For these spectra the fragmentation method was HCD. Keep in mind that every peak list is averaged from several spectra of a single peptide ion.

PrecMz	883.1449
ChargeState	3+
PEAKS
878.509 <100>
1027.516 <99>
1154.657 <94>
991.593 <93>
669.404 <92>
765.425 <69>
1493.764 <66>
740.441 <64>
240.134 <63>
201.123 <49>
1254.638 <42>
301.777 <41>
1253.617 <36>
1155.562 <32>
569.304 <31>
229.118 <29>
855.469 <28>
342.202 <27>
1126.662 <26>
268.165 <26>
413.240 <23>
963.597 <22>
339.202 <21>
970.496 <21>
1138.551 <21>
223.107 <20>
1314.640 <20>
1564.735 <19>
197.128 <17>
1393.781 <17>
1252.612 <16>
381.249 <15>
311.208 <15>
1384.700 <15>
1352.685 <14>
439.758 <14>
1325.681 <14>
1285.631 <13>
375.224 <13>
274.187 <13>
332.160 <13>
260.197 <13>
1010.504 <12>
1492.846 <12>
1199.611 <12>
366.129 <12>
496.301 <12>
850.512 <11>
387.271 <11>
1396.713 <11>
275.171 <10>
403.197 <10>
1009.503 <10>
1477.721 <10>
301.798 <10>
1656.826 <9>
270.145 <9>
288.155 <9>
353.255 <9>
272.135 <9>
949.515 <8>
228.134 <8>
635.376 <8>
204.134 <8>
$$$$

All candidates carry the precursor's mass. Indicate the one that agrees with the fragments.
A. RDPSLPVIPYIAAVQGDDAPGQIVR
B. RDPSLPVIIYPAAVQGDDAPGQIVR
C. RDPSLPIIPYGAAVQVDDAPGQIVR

It is B, RDPSLPVIIYPAAVQGDDAPGQIVR.

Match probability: 99%
Assigned peaks: 274.187 = y(2), 387.271 = y(3), 669.404 = y(6), 740.441 = y(7), 855.469 = y(8), 970.496 = y(9), 1027.516 = y(10), 1254.638 = y(12), 1325.681 = y(13), 1396.713 = y(14), 1493.764 = y(15), 1656.826 = y(16), 272.135 = b(2), 569.304 = b(5), 765.425 = b(7), 878.509 = b(8), 439.758 = b(8) 2+, 991.593 = b(9), 496.301 = b(9) 2+, 1154.657 = b(10), 1393.781 = b(13), 1492.846 = b(14), 1009.503 = y(10)-H2O, 1138.551 = y(11)-NH3, 850.512 = a(8), 963.597 = a(9), 1126.662 = a(10), 197.128 = PV internal, 201.123 = SL internal, 228.134 = VQ internal, 240.134 = PAA internal, 332.160 = YPA internal, 339.202 = PAAV internal, 403.197 = YPAA internal, 1010.504 = y(10)-H2O iso1